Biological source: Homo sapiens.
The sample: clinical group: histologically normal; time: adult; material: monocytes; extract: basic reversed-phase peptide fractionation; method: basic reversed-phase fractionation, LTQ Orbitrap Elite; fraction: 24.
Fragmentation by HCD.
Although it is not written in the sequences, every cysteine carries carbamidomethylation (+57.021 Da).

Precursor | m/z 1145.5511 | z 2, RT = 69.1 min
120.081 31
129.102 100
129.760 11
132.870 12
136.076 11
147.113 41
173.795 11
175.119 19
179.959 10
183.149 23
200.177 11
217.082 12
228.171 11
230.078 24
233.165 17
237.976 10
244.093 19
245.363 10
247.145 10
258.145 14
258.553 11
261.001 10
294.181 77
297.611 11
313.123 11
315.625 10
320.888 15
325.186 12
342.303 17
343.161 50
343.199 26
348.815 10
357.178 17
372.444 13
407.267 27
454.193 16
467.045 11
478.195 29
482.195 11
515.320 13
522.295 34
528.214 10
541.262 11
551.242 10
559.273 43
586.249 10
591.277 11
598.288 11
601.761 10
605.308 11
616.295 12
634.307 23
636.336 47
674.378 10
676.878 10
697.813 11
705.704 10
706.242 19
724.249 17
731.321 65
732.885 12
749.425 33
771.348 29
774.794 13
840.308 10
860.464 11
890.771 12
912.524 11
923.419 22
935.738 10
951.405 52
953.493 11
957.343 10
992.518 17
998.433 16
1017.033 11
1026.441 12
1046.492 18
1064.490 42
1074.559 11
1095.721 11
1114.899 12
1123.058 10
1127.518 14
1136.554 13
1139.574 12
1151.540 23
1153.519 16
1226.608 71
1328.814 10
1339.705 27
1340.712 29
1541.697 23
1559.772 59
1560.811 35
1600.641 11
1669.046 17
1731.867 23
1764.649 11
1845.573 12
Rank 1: KVDTDGN(+0.98)GYISFNELNDLFK, firm, 99%
Chemical formula: C102H152N24O36 | Monoisotopic mass: 2289.0801 Da | Mass error: +3.3 ppm | Intensity explained: 61% | Backbone bonds with an ion: 15 of 19 | Protein: Plastin-2 (LCP1, P13796) | Location: 20-39 | Stretches of unproven order: K1-V2, T4-D5, G8-Y9, N13-E14
Matched peaks: y1-H2O (129.102), y2 (294.181), y10 (1226.608), b7 (731.321), y13 (1559.772), b9 (951.405), int(LND) (343.161), y5 (636.336), b5 (559.273), b10 (1064.490), y1 (147.113), y4 (522.295), y6 (749.425), immonium F (120.081), int(SFNE) (478.195), y11 13C (1340.712), b14++ (771.348), y3 (407.267), y11 (1339.705), b3 (343.199), int(ND) (230.078), b14 (1541.697), b11 (1151.540), a9 (923.419), int(NE) (244.093), b10-H2O (1046.492), int(NEL) (357.178), y8 (992.518), parent-H2O++ (1136.554), b3-H2O (325.186), y9 (1139.574), int(DT) (217.082), b6 (616.295), b5-H2O (541.262), b2 (228.171), a2 (200.177), b6-H2O (598.288), b13-H2O++ (697.813), immonium Y (136.076), y7-H2O (860.464)